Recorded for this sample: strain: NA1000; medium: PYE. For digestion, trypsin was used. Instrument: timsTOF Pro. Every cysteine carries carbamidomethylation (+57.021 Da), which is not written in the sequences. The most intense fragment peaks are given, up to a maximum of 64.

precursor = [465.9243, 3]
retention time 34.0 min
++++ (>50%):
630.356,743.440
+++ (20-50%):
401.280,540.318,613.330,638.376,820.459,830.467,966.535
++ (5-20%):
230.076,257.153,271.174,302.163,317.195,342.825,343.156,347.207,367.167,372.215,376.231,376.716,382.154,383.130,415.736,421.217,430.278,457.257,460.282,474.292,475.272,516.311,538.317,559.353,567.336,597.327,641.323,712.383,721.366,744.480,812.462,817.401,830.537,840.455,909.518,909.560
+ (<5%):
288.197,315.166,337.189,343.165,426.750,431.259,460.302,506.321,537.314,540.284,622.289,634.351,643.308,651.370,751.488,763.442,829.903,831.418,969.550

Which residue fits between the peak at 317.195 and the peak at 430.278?
The gap comes to 113.083. The residue that fits is leucine or isoleucine (L/I), residue mass 113.084.

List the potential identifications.
GAGMIGGTLAHIAAR
Match confidence: 99%

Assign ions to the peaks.
317.195: y_3, 376.231: y_7++, 426.750: y_8++, 430.278: y_4, 475.272: y_10-NH3++, 540.284: b_12++, 540.318: y_11++, 567.336: y_5, 597.327: y_12-NH3++, 634.351: y_13++, 638.376: y_6, 909.518: y_9, 966.535: y_10

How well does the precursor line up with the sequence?
The calculated value is m/z 465.9224, and the resulting error is +4.2 ppm.

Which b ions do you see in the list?
b12.

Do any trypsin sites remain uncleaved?
There are none.

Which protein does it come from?
Malate dehydrogenase (mdh, B8GVT2), residues 10 to 24.